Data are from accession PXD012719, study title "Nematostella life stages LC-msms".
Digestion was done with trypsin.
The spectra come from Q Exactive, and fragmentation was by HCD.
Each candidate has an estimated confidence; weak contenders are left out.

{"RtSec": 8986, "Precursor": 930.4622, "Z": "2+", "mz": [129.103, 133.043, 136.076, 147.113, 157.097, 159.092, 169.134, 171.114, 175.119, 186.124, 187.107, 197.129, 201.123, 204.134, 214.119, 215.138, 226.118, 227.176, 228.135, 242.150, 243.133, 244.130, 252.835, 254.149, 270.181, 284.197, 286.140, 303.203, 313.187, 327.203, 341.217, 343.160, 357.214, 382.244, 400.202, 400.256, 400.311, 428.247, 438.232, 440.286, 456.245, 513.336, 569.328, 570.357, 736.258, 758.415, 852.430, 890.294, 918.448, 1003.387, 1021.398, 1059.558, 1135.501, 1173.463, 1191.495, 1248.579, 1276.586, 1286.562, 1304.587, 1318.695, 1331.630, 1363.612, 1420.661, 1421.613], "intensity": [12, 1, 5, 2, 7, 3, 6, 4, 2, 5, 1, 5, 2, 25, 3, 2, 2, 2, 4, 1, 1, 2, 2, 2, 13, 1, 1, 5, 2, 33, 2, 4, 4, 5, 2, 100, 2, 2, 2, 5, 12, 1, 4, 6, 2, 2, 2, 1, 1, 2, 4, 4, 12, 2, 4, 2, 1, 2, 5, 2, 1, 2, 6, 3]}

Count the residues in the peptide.
18 residues long.

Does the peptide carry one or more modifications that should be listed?
Yes. To be listed: carbamylation on the N-terminus, carbamidomethylation on C9 and carbamidomethylation on C10.

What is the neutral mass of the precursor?
The calculation (m/z − 1.00728) × 2 returns 1858.910 Da.

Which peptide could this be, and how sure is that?
(+43.01)-ILGLGDLGC(+57.02)C(+57.02)GMGIPVGK (fairly confident)

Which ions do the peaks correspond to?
[(129.103, "a1"), (133.043, "immonium C(cam)"), (147.113, "y1"), (157.097, "b1"), (169.134, "PV-CO internal"), (171.114, "LG internal"), (186.124, "y2-H2O"), (187.107, "y2-NH3"), (197.129, "PV internal"), (204.134, "y2"), (228.135, "GLG internal"), (254.149, "PVG internal"), (270.181, "b2"), (284.197, "LGL internal"), (286.140, "LGD internal"), (303.203, "y3"), (327.203, "b3"), (341.217, "LGLG internal"), (343.160, "GLGD internal"), (382.244, "y4-H2O"), (400.256, "y4"), (440.286, "b4"), (513.336, "y5"), (570.357, "y6"), (758.415, "y8"), (852.430, "y17^2"), (918.448, "y9"), (1135.501, "y11"), (1248.579, "y12"), (1363.612, "y13"), (1420.661, "y14")]

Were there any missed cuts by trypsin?
No.

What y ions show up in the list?
y1, y2, y3, y4, y5, y6, y8, y9, y11, y12, y13, y14 and y17.